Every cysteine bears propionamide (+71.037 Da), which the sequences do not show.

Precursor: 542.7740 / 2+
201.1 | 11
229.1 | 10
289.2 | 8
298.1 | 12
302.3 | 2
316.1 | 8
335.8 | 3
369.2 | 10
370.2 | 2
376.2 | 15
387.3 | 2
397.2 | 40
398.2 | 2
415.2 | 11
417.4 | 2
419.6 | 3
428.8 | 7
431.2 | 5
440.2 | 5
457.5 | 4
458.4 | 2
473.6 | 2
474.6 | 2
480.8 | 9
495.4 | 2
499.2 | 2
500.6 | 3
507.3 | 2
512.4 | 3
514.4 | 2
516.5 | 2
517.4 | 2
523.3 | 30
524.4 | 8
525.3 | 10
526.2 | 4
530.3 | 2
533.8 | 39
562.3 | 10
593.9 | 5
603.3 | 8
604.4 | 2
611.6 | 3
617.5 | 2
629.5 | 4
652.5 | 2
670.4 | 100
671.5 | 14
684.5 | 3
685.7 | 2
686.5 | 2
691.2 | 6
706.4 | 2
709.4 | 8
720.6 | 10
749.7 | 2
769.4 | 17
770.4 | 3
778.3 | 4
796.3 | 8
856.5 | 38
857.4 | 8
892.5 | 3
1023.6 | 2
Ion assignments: 289.2 [y3 +GGR]; 376.2 [y4 +S]; 523.3 [y5 +F]; 670.4 [y6 +F]; 335.8 [y6++]; 769.4 [y7 +V]; 856.5 [y8 +S]; 428.8 [y8++]; 229.1 [b2 +DL]; 316.1 [b3 +S]; 415.2 [b4 +V]; 562.3 [b5 +F]; 709.4 [b6 +F]; 796.3 [b7 +S]; 652.5 [y6-H2O]; 298.1 [b3-H2O]; 397.2 [b4-H2O]; 778.3 [b7-H2O]; 892.5 [b9-H2O]; 201.1 [a2]; 533.8 [precursor-H2O++]; 524.4 [y5 M+1]; 671.5 [y6 M+1]; 770.4 [y7 M+1]; 857.4 [y8 M+1]
Best match: DLSVFFSGGR (prob. 99%)
Modified residues: none; Formula: C49H73N13O15; Matched intensity: 75%; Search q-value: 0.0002; Measured neutral mass: 1083.533 Da; Residues the ladder does not order: D1-L2, G8-R10

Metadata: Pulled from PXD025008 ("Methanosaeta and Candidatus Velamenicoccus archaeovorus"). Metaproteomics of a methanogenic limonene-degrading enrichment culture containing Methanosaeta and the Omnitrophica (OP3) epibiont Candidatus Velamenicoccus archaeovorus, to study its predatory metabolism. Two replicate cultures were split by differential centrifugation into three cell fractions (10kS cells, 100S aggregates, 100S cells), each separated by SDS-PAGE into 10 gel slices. Sample conditions: run type: fraction series; organism: Methanosaeta and Candidatus Velamenicoccus archaeovorus (enrichment culture); material: cells; medium: methanogenic medium with limonene as carbon source; extract: 10 000 S pellet (10kS cells); fraction: gel slice 04. Peptides were generated by digestion with trypsin. Fragmentation: CID; instrument: LTQ Orbitrap Velos. Fragments were measured at unit resolution, so match them within 0.5 m/z.